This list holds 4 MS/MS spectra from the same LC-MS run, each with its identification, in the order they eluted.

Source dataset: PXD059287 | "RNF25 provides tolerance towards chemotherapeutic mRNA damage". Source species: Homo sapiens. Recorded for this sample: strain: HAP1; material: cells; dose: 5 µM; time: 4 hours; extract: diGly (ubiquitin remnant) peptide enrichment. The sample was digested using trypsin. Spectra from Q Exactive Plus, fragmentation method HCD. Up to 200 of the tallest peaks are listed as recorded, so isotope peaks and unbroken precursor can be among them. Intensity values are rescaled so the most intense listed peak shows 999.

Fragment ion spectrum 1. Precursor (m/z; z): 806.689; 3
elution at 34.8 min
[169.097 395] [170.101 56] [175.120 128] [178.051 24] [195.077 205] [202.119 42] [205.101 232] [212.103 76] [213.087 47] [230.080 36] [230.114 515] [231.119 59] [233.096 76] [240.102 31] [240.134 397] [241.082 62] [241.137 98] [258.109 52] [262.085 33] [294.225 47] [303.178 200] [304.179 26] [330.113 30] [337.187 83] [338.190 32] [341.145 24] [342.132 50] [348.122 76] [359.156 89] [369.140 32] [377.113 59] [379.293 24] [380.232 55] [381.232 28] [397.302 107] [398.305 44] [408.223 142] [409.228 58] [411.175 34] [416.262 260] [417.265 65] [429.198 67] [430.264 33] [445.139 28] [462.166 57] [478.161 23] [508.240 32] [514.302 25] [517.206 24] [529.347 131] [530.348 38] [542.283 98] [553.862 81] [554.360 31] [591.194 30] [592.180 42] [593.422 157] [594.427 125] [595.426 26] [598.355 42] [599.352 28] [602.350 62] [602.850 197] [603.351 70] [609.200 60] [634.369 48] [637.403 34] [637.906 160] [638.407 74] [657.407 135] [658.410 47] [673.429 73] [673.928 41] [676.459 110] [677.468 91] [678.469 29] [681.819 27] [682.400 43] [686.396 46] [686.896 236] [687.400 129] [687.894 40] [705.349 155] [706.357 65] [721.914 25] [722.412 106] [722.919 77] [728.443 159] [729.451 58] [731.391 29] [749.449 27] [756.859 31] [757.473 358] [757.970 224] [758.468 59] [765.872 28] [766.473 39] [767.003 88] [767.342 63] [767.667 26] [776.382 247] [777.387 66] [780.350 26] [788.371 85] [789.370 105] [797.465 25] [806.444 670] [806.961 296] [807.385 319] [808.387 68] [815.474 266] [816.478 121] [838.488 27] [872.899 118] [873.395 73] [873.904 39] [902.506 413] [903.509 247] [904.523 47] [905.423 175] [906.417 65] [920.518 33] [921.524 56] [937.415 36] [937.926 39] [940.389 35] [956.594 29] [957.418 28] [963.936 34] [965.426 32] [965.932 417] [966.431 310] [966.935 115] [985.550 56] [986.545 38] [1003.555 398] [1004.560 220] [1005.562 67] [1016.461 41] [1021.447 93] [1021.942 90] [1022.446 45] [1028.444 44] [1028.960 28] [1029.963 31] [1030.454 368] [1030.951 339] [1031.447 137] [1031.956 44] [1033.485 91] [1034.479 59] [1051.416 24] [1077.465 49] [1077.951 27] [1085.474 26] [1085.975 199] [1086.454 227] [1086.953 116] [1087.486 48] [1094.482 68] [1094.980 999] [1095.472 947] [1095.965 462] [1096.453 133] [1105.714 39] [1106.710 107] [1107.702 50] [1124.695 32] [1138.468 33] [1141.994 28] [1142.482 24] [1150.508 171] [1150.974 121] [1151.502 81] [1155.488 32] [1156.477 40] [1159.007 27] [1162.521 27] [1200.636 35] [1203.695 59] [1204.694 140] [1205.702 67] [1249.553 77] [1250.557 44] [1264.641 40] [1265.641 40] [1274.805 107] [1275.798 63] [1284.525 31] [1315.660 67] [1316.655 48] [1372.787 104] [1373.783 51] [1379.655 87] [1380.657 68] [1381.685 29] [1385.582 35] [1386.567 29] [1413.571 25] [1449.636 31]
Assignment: TQEEGEER(+10)AESEQEAYLR(+10)ED (prob. 99%)
Peak identities:
mz,ion
1094.98,y18++
1095.47,y18++ 13C
230.11,b2
1095.97,y18++ 13C2
965.93,y16++
1030.45,y17++
1030.95,y17++ 13C
966.43,y16++ 13C
776.38,y6
1086.45,y18-NH3++
1085.98,y18-H2O++
905.42,y7
705.35,y5
1031.45,y17++ 13C2
872.90,y14++
1086.95,y18-NH3++ 13C
966.94,y16++ 13C2
542.28,y4
1021.45,y17-H2O++
1033.49,y8
1021.94,y17-H2O++ 13C
359.16,b3
1249.55,y10
212.10,b2-H2O
873.40,y14++ 13C
429.20,y3
777.39,y6 13C
706.36,y5 13C
231.12,b2 13C
342.13,b3-NH3
213.09,b2-NH3
1022.45,y17-H2O++ 13C2
1031.96,y17++ 13C3
1250.56,y10 13C
202.12,a2
1016.46,y8-NH3
873.90,y14++ 13C2
937.42,y15++
1385.58,b12
508.24,y8-H2O++
1449.64,y12
957.42,y16-NH3++
1162.52,y9
1159.01,y19++
514.30,int AYLR(+10)
341.15,b3-H2O

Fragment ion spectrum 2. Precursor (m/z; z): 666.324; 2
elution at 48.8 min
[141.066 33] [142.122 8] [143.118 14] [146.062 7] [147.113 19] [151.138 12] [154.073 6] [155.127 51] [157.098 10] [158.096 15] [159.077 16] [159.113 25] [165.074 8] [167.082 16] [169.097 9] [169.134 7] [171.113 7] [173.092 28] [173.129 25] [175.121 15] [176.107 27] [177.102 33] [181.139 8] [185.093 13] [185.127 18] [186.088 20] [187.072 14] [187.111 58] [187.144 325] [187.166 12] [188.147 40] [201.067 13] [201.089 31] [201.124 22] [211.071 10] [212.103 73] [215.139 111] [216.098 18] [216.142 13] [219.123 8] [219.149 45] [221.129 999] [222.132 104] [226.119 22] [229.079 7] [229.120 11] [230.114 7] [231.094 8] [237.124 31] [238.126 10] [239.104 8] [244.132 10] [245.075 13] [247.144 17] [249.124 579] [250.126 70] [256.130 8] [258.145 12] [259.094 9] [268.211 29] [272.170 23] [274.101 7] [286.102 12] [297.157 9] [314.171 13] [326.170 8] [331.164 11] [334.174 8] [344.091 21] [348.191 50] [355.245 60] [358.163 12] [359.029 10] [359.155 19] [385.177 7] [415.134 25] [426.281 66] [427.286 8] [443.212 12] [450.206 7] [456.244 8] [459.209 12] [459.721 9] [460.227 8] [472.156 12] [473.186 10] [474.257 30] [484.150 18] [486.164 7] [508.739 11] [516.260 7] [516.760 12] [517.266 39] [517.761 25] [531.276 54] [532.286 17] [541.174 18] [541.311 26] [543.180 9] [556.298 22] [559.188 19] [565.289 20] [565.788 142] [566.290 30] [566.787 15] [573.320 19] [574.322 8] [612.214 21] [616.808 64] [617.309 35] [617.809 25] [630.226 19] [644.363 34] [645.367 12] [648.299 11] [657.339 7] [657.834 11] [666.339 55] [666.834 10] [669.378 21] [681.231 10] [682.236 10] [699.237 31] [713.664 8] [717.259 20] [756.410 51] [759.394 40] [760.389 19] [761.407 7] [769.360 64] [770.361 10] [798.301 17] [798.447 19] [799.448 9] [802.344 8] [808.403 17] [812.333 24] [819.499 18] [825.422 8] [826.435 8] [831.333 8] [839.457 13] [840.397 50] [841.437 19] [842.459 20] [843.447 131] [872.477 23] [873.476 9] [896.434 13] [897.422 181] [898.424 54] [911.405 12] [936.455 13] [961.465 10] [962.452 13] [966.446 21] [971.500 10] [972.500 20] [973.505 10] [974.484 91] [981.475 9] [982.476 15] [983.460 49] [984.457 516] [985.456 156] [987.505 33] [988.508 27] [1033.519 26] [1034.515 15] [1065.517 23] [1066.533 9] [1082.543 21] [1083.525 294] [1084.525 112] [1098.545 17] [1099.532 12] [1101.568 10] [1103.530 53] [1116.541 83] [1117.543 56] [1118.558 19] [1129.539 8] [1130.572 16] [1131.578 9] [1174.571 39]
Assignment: TFVSGAC[+125.0477]DASIK[+8.0142] (prob. 90%)
Peak identities:
mz,ion
221.13,a2
249.12,b2
984.46,y9
1083.53,y10
897.42,y8
985.46,y9 13C
1084.53,y10 13C
222.13,a2 13C
250.13,b2 13C
426.28,y4
769.36,y6
355.25,y3
898.42,y8 13C
155.13,y1
840.40,y7
348.19,b3
219.15,int FV-CO
141.07,int AS-H2O
268.21,y2
541.31,y5
173.13,int SI-CO
1065.52,y10-H2O
201.12,int SI
344.09,int C[+125.0477]D
966.45,y9-H2O
216.10,int SGA
247.14,int FV
159.08,int AS
187.07,int DA
770.36,y6 13C
427.29,y4 13C
334.17,int FVS
486.16,int AC[+125.0477]DA
274.10,int DAS

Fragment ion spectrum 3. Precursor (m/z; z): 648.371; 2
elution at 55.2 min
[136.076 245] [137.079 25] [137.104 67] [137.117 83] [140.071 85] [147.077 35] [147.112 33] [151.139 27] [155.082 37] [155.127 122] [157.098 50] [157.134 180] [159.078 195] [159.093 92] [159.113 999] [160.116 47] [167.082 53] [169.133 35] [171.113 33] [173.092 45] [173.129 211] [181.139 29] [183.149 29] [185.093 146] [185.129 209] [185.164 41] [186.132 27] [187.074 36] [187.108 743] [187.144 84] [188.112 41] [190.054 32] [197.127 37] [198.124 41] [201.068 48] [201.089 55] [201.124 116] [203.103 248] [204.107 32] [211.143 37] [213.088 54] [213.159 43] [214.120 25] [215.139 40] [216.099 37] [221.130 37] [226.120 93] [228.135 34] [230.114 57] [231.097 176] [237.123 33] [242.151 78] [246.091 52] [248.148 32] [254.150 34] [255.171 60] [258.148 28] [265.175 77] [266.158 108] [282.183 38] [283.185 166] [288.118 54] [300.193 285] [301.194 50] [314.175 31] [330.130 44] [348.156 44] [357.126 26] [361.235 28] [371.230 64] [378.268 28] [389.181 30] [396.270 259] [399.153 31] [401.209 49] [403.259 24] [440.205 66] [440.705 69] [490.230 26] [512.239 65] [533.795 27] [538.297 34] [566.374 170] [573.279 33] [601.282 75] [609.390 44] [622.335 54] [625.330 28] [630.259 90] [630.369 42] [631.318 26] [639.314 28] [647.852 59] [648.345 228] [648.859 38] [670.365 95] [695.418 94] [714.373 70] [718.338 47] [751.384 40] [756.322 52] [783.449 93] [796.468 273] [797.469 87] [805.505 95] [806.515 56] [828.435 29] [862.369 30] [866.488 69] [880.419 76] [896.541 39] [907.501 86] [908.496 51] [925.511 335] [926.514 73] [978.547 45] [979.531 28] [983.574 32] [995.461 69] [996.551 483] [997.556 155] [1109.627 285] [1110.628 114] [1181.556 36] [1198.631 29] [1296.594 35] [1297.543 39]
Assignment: SVLAETEGILQK(+8) (prob. 99%)
Peak identities:
mz,ion
159.11,a2
187.11,b2
996.55,y9
925.51,y8
300.19,b3
1109.63,y10
796.47,y7
396.27,y3
203.10,int ET-CO
185.13,int LA
157.13,int LA-CO
231.10,int ET
566.37,y5
283.19,y2
997.56,y9 13C
155.13,y1
1110.63,y10 13C
266.16,y2-NH3
695.42,y6
797.47,y7 13C
907.50,y8-H2O
137.12,y1-H2O
242.15,int LQ
265.18,y2-H2O
926.51,y8 13C
371.23,b4
201.09,int AE
288.12,int TEG
213.09,int ET-H2O
908.50,y8-H2O 13C
301.19,b3 13C
160.12,a2 13C
173.09,int AE-CO
978.55,y9-H2O
213.16,int VL
188.11,b2 13C
185.16,int VL-CO
282.18,b3-H2O
171.11,int GI
204.11,int ET-CO 13C
979.53,y9-NH3
186.13,int LA 13C

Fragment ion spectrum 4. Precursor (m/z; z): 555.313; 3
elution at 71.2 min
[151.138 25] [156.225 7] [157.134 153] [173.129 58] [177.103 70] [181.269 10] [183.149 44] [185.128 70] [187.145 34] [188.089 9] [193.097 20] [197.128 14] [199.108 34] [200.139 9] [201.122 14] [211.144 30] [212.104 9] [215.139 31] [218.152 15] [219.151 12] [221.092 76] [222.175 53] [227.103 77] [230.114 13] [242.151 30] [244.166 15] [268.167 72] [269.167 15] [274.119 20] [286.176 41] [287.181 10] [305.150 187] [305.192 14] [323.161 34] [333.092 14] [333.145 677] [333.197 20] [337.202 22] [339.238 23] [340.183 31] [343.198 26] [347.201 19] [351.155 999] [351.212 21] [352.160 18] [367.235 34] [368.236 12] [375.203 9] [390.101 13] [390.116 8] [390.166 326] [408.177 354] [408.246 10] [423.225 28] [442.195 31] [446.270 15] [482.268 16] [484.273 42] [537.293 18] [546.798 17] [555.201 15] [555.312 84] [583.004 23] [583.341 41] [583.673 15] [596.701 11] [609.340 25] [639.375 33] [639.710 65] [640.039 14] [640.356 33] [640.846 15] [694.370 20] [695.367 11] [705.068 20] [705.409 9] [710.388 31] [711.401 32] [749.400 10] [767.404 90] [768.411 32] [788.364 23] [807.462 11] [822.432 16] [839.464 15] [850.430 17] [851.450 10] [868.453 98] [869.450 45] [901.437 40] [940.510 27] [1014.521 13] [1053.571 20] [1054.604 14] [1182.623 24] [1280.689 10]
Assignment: ALTVPELTQQVFDAK(+4) (prob. 99%)
Peak identities:
mz,ion
157.13,a2
555.31,precursor+++
268.17,b3-H2O
185.13,b2
222.18,y2
484.27,y4
583.34,y5
286.18,b3
367.24,b4-H2O
640.36,y11++
711.40,y6
940.51,y8
151.14,y1
1182.62,y10
337.20,y3
694.37,y6-NH3
1053.57,y9
347.20,y6-H2O++
822.43,y7-NH3
269.17,b3-H2O 13C
839.46,y7
368.24,b4-H2O 13C
807.46,b8-H2O
695.37,y6-NH3 13C
287.18,b3 13C